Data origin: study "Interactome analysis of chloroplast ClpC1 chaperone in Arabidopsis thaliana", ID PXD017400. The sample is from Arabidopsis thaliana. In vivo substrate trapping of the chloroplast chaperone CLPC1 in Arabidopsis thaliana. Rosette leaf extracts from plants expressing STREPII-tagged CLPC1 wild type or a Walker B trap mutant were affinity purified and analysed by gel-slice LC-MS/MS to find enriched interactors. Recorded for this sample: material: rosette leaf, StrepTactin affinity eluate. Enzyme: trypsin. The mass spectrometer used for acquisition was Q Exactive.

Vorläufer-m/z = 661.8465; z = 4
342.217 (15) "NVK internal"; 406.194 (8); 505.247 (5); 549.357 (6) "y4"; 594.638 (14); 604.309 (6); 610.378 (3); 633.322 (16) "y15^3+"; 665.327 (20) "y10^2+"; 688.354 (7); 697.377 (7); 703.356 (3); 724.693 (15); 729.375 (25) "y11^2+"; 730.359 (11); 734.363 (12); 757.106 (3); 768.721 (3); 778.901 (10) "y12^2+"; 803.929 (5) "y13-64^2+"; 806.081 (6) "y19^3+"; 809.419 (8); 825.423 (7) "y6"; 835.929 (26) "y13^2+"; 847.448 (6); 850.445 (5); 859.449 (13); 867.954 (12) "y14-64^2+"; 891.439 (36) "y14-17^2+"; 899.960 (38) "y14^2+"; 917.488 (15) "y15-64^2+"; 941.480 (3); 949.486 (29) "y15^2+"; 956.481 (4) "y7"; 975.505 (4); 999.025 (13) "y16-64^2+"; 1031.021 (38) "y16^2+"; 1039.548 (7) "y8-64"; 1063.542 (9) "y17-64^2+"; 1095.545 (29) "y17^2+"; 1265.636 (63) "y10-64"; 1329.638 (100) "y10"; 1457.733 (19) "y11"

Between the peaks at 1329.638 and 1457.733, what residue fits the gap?
A gap of 128.095 fits lysine (K), residue mass 128.095.

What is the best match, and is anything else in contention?
DILLEYVQNVKPEFMEM(+15.99)FVKR (probable); or DILLEYVQNVKPEFM(+15.99)EMFVKR (unlikely)
Same sequence; the site is what is uncertain.

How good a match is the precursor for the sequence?
The m/z calculates to 661.8433, so the error is +4.8 ppm.

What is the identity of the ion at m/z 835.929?
The signal at m/z 835.929 is annotated y13^2+: the last 13 residues (NVKPEFMEMFVKR), charge 2+.